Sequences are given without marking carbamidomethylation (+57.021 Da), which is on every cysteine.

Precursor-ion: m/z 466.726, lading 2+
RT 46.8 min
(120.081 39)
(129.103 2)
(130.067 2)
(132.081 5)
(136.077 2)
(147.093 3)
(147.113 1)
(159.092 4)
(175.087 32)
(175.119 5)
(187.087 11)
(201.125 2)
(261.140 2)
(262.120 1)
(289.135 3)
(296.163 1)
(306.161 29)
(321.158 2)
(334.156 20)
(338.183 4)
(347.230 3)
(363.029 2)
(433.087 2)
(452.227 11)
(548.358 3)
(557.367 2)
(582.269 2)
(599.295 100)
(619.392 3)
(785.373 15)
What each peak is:
120.081 → Imm-F
136.077 → Imm-Y
159.092 → Imm-W
175.119 → y1
262.120 → FN internal
306.161 → a2
321.158 → y2-NH3
334.156 → b2
338.183 → y2
452.227 → y3
582.269 → y4-NH3
599.295 → y4
785.373 → y5
Match: FWFNYR (99%)
Bonds covered: 5 of 5 | Taxon: Homo sapiens | Precursor neutral mass: 931.437 Da | Residues whose order the peaks leave open: none

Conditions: Species of origin: Homo sapiens. The protease here was trypsin. Fragmented by HCD.